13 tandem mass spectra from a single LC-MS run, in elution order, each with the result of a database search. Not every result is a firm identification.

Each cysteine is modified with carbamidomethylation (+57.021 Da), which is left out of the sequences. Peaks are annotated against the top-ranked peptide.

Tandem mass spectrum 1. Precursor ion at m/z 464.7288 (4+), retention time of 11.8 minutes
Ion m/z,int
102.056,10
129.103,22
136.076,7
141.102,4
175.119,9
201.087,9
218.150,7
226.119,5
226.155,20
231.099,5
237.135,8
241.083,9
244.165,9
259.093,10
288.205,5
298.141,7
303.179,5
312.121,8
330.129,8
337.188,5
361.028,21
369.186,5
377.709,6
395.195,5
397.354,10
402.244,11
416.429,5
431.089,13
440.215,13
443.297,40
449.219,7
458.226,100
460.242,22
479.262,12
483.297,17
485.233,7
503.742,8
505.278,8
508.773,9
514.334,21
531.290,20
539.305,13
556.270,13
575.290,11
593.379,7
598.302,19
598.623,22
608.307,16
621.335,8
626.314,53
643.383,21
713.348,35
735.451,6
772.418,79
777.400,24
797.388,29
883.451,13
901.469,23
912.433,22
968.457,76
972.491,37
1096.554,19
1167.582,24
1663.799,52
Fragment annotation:
  102.056 imm E
  129.103 y(1)-H2O
  218.150 y(2)
  298.141 EPA internal
  312.121 AEE-H2O internal
  330.129 AEE internal
  377.709 y(7)-H2O²⁺
  440.215 b(4)-H2O
  443.297 y(4)
  458.226 b(4)
  514.334 y(5)
  608.307 b(6)-H2O
  626.314 b(6)
  643.383 y(6)
  772.418 y(7)
  883.451 y(8)-H2O
  901.469 y(8)
  972.491 y(9)
Peptide matches:
- KAEEPAEEAEEEAPKAK (99%)
Modified residues: none | Intensity explained: 42%

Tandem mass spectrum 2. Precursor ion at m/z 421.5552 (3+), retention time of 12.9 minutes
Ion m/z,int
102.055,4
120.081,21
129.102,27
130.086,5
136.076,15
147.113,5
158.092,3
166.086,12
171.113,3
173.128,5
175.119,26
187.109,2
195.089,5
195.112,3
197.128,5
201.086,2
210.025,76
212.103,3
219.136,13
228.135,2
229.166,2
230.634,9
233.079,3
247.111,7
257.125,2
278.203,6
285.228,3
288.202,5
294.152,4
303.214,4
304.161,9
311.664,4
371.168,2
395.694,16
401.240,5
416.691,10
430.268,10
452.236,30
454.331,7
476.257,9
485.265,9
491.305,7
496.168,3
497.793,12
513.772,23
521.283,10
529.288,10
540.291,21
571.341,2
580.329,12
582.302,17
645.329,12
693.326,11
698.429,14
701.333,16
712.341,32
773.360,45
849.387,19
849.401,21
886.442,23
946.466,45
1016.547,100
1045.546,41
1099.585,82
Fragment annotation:
  102.055 imm E
  158.092 y(1)-NH3
  175.119 y(1)
  230.634 y(3)²⁺
  247.111 b(2)
  304.161 y(2)
  395.694 y(6)²⁺
  452.236 y(7)²⁺
  773.360 y(6)-NH3
  886.442 y(7)-NH3
  1016.547 y(8)
  1099.585 y(9)-CH4SO
Peptide matches:
- VM(+15.99)ILSQDRER (99%)
Modified residues: oxidation on M2 | Intensity explained: 36%

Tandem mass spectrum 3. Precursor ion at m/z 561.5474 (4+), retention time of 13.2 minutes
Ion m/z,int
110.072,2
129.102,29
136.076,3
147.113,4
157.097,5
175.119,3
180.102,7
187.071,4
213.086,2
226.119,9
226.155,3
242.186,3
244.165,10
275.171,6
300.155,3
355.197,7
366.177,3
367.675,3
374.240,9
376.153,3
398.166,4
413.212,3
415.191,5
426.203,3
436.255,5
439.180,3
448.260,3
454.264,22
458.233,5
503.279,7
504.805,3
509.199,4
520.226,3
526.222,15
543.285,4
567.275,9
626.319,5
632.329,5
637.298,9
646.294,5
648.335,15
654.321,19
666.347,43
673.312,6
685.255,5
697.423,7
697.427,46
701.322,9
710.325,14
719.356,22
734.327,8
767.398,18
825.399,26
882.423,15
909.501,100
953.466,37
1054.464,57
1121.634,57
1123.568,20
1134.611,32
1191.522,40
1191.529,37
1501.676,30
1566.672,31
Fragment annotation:
  129.102 a(2)
  147.113 y(1)
  157.097 b(2)
  226.155 y(2)-H2O
  244.165 y(2)
  300.155 GEL internal
  355.197 PEK internal
  398.166 PGEN internal
  439.180 PDPE internal
  454.264 PEKV internal
  526.222 PGENQ internal
  567.275 PDPEK internal
  666.347 PDPEKV internal
  697.423 y(6)
  909.501 y(8)
  1134.611 y(10)
Peptide matches:
- GVGELKPGENQPQPDPEKVPK (90%)
Modified residues: none | Intensity explained: 32%
Probable second peptide in the scan: LM(+15.99)EVHGDYSEEVGAK (3+, m/z 560.59): y(3) 275.171, y(4) 374.240, y(5) 503.279, y(7) 719.356, y(8) 882.423, y(10) 1054.464, y(11) 1191.529, y(14) 1566.672

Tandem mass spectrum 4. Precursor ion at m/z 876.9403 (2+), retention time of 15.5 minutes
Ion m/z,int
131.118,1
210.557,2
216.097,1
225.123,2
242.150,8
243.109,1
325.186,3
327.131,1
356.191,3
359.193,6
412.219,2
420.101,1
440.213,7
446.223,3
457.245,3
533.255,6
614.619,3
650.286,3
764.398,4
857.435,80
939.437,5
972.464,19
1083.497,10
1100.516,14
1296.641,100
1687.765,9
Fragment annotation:
  216.097 NT internal
  225.123 b(2)-NH3
  242.150 b(2)
  243.109 QN internal
  325.186 PVQ internal
  327.131 DPN internal
  356.191 b(3)
  359.193 y(3)
  412.219 NTPV internal
  440.213 b(4)-NH3
  446.223 y(4)
  457.245 b(4)
  533.255 y(5)
  764.398 b(7)-NH3
  857.435 y(8)
  972.464 y(9)
  1083.497 y(10)-NH3
  1100.516 y(10)
  1296.641 y(12)
Peptide matches:
- LQNTPVQDPNISSPDK (99%)
Modified residues: none | Intensity explained: 92%

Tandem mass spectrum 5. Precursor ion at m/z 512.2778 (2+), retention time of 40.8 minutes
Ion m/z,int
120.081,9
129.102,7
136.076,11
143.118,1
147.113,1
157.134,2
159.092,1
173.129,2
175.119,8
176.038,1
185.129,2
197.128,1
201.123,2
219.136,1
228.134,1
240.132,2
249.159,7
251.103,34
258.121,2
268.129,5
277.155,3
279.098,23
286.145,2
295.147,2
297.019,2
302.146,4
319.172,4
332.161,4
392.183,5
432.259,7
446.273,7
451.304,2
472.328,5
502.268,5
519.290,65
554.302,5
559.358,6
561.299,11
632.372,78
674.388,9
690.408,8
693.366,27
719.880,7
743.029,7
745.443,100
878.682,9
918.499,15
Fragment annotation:
  136.076 imm Y
  173.129 LS-CO internal
  175.119 y(1)
  201.123 LS internal
  249.159 YL-CO internal
  251.103 a(2)
  277.155 YL internal
  279.098 b(2)
  302.146 y(3)-NH3
  319.172 y(3)
  392.183 b(3)
  432.259 y(4)
  502.268 y(5)-NH3
  519.290 y(5)
  632.372 y(6)
Peptide matches:
- DYLLSIGSR (99%)
Modified residues: none | Intensity explained: 49%

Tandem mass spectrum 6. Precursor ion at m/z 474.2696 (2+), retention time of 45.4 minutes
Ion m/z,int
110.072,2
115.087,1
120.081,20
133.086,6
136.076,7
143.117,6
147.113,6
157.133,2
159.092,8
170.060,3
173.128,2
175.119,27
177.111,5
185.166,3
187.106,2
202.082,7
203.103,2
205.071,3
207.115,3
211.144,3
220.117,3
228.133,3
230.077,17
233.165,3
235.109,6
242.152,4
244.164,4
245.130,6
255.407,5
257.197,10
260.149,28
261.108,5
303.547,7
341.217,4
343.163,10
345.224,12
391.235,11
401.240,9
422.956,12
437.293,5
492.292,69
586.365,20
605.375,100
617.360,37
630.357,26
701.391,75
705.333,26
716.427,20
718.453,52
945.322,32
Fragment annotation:
  120.081 imm F
  175.119 y(1)
  202.082 a(2)
  230.077 b(2)
  343.163 b(3)
  345.224 y(3)
  492.292 y(4)
  605.375 y(5)
  718.453 y(6)
Peptide matches:
- NDLLFAVR (99%)
Modified residues: none | Intensity explained: 42%

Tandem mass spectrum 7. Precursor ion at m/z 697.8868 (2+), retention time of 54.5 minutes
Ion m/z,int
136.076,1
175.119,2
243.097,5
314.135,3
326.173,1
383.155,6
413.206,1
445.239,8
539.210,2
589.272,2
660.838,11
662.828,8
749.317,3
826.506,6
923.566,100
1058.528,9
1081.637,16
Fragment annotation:
  175.119 y(1)
  243.097 b(2)
  314.135 b(3)
  383.155 b(4)-H2O
  826.506 y(8)
  923.566 y(9)
  1081.637 y(11)
Peptide matches:
- (+42.01)-AEASAPPIAVSALR (90%)
Modified residues: acetylation on the N-terminus | Intensity explained: 75%

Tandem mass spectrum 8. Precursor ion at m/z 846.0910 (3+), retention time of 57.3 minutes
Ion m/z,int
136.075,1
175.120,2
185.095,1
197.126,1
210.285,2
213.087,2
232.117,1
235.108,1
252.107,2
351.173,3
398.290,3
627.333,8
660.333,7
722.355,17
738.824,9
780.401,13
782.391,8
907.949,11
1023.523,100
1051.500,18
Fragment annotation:
  136.075 imm Y
  175.120 y(1)
  213.087 PD internal
  235.108 YA internal
  252.107 b(2)
  351.173 b(3)
  627.333 y(5)
  722.355 b(7)
  907.949 y(18)²⁺
  1023.523 y(9)
Peptide matches:
- NHVAATQPPSAGGPDLPLDAAFYAR (90%)
Modified residues: none | Intensity explained: 70%

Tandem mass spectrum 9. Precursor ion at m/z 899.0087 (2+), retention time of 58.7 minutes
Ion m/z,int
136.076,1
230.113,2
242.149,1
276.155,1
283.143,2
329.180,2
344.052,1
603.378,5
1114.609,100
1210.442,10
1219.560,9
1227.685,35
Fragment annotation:
  230.113 QT internal
  242.149 b(2)
  329.180 TQV internal
  603.378 y(5)
  1114.609 y(10)
  1227.685 y(11)
Peptide matches:
- IQTQVLPVAEDTITIR (90%)
Modified residues: none | Intensity explained: 85%

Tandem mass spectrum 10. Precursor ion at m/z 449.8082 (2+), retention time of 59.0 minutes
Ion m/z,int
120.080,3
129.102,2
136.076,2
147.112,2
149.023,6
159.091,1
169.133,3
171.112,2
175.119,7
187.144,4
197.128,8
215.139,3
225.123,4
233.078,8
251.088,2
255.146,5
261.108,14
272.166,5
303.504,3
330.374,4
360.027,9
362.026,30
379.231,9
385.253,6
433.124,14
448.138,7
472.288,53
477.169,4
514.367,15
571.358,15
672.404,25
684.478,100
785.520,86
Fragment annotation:
  171.112 GL internal
  175.119 y(1)
  187.144 a(2)
  197.128 b(2)-H2O
  215.139 b(2)
  272.166 b(3)
  514.367 y(4)
  684.478 y(6)
  785.520 y(7)
Peptide matches:
- ITGLLLLR (99%)
Modified residues: none | Intensity explained: 50%

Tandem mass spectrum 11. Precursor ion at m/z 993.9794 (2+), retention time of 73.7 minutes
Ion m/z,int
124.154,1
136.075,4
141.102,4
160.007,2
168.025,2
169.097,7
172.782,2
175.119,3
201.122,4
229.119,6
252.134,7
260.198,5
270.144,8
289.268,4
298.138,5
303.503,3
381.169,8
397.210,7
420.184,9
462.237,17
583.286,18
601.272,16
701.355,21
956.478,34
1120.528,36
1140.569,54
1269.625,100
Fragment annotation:
  136.075 imm Y
  141.102 PA-CO internal
  169.097 PA internal
  201.122 a(2)
  229.119 b(2)
  252.134 PAT-H2O internal
  260.198 y(2)
  270.144 PAT internal
  298.138 EPA internal
  397.210 b(4)
  583.286 y(4)
  1140.569 y(9)
  1269.625 y(10)
Peptide matches:
- VEPATGYEFPAELCYLK (90%)
Modified residues: only the fixed ones | Intensity explained: 59%

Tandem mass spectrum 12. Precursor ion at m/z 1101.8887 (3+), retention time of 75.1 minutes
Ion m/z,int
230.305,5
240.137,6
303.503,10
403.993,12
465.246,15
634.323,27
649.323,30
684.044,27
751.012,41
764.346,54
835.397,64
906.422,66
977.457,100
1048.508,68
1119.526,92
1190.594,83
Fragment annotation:
  649.323 y(7)
  764.346 y(8)
  835.397 y(9)
  906.422 y(10)
  977.457 y(11)
  1048.508 y(12)
  1119.526 y(13)
  1190.594 y(14)
Peptide matches:
- AAATATTSTATVATAAPAAAATAAAGAAAAAADTASGSAR (60%)

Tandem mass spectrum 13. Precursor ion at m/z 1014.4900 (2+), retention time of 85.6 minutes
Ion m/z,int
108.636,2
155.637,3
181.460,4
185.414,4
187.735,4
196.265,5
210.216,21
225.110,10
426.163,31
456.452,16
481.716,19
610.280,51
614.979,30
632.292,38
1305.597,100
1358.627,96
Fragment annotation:
  426.163 b(4)
  610.280 b(6)
  632.292 y(6)
  1305.597 y(12)
Peptide matches:
- (-17.03)-QQADLALSALECLPEGSSR (60%)

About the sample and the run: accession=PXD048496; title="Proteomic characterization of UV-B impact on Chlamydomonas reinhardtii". Sample species: Chlamydomonas reinhardtii. Sample conditions: material: cells, membrane-enriched pellet; treatment: UV-B; time: 16 h; medium: High Salt Medium. Cleavage enzyme: trypsin. The data come from Q Exactive HF.